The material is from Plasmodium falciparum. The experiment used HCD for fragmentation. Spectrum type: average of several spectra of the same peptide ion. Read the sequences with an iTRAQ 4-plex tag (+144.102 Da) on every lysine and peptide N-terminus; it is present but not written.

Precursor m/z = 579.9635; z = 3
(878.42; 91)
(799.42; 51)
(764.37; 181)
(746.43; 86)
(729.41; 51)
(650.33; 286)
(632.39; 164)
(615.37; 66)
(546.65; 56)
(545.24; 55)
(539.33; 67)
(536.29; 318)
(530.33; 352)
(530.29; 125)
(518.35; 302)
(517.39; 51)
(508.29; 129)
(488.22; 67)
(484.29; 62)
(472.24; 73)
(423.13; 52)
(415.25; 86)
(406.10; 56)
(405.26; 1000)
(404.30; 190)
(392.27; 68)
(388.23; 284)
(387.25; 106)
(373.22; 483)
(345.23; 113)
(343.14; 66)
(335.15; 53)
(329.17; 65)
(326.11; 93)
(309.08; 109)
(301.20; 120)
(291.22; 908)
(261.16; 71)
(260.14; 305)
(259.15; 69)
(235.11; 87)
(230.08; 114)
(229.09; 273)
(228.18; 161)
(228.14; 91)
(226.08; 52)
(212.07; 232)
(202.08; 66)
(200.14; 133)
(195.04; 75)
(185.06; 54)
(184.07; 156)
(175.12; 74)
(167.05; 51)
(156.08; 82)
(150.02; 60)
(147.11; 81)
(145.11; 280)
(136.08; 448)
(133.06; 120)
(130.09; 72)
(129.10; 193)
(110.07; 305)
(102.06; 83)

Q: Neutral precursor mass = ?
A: M = (m/z − 1.00728) × 3 = 1736.869 Da.

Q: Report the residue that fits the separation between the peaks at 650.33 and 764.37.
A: Subtraction gives 114.04, which matches the residue mass of asparagine (N) (114.04).

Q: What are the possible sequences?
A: DIYNNNNNNINK
Certainty: 99%
Not ruled out: n/a

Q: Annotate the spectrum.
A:
* 136.08 = imm(Y)
* 145.11 = intact tag
* 200.14 = int(NI-28)
* 228.14 = int(NI)
* 229.09 = int(NN)
* 260.14 = b1
* 291.22 = y1
* 343.14 = int(NNN)
* 345.23 = a2
* 373.22 = b2
* 387.25 = y2-18
* 388.23 = y2-17
* 405.26 = y2
* 508.29 = a3
* 518.35 = y3
* 536.29 = b3
* 615.37 = y4-17
* 632.39 = y4
* 650.33 = b4
* 729.41 = y5-17
* 746.43 = y5
* 764.37 = b5
* 878.42 = b6

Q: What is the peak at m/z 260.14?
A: The m/z 260.14 peak is b1, meaning the first residue (D), charge 1+.